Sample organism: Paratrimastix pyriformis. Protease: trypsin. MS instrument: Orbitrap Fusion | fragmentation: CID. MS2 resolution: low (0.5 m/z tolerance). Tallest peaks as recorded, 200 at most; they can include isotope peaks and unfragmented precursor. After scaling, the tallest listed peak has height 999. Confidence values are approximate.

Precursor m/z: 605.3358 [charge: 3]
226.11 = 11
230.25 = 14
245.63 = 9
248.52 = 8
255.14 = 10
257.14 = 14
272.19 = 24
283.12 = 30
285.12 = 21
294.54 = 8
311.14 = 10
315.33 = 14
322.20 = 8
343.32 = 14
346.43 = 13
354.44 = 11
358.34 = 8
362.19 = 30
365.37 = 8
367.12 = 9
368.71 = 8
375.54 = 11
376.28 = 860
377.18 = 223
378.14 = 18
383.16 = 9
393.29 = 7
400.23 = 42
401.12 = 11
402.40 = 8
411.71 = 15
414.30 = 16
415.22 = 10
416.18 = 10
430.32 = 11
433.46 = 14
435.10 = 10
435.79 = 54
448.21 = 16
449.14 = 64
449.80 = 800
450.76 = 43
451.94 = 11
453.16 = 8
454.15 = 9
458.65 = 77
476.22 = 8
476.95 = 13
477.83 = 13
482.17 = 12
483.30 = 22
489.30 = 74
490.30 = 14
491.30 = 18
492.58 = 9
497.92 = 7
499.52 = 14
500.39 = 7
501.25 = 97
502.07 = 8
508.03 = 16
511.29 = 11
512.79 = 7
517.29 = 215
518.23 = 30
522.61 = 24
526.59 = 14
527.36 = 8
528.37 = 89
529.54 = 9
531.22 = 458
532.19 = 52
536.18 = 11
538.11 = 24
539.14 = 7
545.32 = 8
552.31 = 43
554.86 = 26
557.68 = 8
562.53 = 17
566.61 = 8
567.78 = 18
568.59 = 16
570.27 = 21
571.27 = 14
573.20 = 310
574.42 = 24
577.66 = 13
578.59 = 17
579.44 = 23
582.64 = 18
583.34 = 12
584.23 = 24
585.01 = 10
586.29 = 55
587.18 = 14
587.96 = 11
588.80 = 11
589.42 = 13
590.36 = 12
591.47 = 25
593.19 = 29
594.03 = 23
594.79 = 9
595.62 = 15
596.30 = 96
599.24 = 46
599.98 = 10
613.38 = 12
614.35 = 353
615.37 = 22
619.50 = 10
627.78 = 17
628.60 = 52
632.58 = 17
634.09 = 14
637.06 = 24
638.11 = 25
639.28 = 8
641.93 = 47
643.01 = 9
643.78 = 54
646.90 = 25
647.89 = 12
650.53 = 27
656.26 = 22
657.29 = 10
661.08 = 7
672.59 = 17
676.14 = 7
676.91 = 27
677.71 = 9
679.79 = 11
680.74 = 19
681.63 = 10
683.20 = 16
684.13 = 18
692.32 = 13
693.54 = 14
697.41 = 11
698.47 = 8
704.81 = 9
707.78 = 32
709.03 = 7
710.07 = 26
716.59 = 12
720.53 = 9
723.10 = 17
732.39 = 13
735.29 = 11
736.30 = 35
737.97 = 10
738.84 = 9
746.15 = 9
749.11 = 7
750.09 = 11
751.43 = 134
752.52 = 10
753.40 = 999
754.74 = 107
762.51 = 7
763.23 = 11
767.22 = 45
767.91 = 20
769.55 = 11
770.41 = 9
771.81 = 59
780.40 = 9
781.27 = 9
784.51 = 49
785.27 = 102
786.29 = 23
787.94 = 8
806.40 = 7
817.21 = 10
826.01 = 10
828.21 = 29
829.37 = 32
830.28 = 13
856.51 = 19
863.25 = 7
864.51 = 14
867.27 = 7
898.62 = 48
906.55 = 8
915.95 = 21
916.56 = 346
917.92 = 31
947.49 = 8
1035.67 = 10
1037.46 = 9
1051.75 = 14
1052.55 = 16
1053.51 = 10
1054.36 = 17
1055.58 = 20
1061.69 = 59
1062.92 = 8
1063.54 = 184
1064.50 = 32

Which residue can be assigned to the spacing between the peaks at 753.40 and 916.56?
The two peaks differ by 163.16; this matches tyrosine (Y), residue mass 163.06.

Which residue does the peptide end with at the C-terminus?
That is arginine (R).

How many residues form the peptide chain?
Its length is 13 residues.

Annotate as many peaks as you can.
y2 = 272.19, b5(2+) = 376.28, y3 = 400.23, y3 M+1 = 401.12, b6(2+) = 449.80, b3-H2O = 483.30, b3 = 501.25, b3 M+1 = 502.07, y4 = 528.37, y4 M+1 = 529.54, b7(2+) = 531.22, b4-H2O = 596.30, b4 = 614.35, b4 M+1 = 615.37, y5 = 656.26, y5 M+1 = 657.29, b5 = 751.43, b5 M+1 = 752.52, y6 = 753.40, b6 = 898.62, y7 = 916.56, b7 = 1061.69, y8 = 1063.54, y8 M+1 = 1064.50

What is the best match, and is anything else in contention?
[TMT6plex]-LASIHFYPQQQPR
ID confidence: almost certain

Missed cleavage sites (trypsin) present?
None present.

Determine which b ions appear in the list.
b3, b4, b5, b6 and b7.

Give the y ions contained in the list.
y2, y3, y4, y5, y6, y7 and y8.

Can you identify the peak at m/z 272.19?
The annotation at m/z 272.19 is y2, which stands for the last 2 residues (PR), charge 1+.